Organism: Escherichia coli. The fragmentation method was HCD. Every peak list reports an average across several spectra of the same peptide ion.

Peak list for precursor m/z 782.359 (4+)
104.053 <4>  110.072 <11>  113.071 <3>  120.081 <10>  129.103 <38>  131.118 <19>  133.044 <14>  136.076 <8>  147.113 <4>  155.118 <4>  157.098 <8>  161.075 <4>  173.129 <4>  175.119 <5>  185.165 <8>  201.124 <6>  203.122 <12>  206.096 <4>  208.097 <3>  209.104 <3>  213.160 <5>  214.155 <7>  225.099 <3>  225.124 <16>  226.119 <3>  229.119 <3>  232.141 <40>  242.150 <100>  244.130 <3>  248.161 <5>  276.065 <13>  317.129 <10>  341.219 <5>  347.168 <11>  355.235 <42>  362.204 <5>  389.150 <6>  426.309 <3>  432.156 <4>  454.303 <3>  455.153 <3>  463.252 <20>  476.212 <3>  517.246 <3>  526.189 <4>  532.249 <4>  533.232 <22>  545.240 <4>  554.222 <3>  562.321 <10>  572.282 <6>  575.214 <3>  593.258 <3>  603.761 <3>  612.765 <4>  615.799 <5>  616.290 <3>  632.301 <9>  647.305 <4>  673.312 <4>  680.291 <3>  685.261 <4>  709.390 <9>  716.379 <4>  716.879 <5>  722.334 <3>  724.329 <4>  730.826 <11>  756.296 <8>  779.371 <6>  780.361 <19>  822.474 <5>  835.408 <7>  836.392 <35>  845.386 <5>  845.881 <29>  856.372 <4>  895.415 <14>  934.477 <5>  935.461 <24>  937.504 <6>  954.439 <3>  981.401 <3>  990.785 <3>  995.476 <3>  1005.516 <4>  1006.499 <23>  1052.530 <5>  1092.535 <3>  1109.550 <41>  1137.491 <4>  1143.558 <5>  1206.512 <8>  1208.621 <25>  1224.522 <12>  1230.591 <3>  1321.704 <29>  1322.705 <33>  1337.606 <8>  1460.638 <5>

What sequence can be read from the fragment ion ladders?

The precursor is at m/z 782.359, its charge is 4+, and its neutral mass is 3125.407 Da.

Take water plus a proton (19.018) as the start and read the y series from the C-terminus:
y1 175.119: +156.101 = R
y2 232.141: +57.022 = G
y3 347.168: +115.027 = perhaps D
y4 476.212: +129.044 = E
y5 533.232: +57.020 = G
y6 632.301: +99.069 = V
y7 779.371: +147.070 = F
y8 836.392: +57.021 = G
y9 935.461: +99.069 = V
y10 1006.499: +71.038 = A
y11 1143.558: +137.059 = H
y12 1230.591: +87.033 = S
y14 1460.638: +230.047 = perhaps D + D
Step from the final y ion to the whole peptide (MH+): 1665.78 = an unread stretch

Reading the b ions from the N-terminus, with a proton (1.007) as the start:
b? 157.098: +156.091 = tentatively R, or G + V, order unknown
b? 317.129: +160.031 = tentatively C + G, order unknown
b? 432.156: +115.027 = D
b? 545.240: +113.084 = L/I
b? 1137.491: +592.251 = an unread stretch
b? 1224.522: +87.031 = S
b? 1337.606: +113.084 = L/I

From b 1337.606, y 1460.638 and the neutral mass: 329.18 = an unread stretch

Combined: <gap 156.091><gap 160.031>DL<gap 592.251>SL<gap 329.18><gap 230.047>SHAVGFVGE<gap 115.027>GR. These steps give only the mass of each gap. L stands for leucine or isoleucine, which have the same mass.

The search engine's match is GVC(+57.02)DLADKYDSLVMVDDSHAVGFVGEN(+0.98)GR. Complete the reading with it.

GV weighs 156.090, for the gap of 156.091.
C(+57.02) weighs 160.031, for the gap of 160.031.
ADKYD weighs 592.249, for the gap of 592.251.
VMV weighs 329.177, for the gap of 329.18.
DD weighs 230.054, for the gap of 230.047.
N(+0.98) weighs 115.027, for the gap of 115.027.
The peptide's calculated mass is 3125.407 Da.

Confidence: firm, 99%
Peak annotations: immonium M (104.053), immonium H (110.072), immonium F (120.081), a2 (129.103), immonium C(cam) (133.044), immonium Y (136.076), b2 (157.098), int(SL-CO) (173.129), y1 (175.119), int(LV-CO) (185.165), int(SL) (201.124), int(HA) (209.104), int(LV) (213.160), int(SH) (225.099), int(DL) (229.119), y2 (232.141), int(DK) (244.130), int(C(+57.02)D) (276.065), b3 (317.129), y3 (347.168), int(C(+57.02)DL) (389.150), b4 (432.156), int(DDSH) (455.153), y4 (476.212), a5 (517.246), y5 (533.232), b5 (545.240), y11++ (572.282), b11-H2O++ (603.761), b11++ (612.765), y12++ (615.799), y12++ isotope (616.290), y6 (632.301), y13++ (673.312), y14++ (730.826), y7 (779.371), y15++ (780.361), y8 (836.392), y16++ (845.881), y17++ (895.415), y9 (935.461), y27+++ (990.785), y19++ (995.476), y10 (1006.499), b10 (1137.491), y11 (1143.558), b11-H2O (1206.512), b11 (1224.522), y12 (1230.591), b12 (1337.606), y14 (1460.638)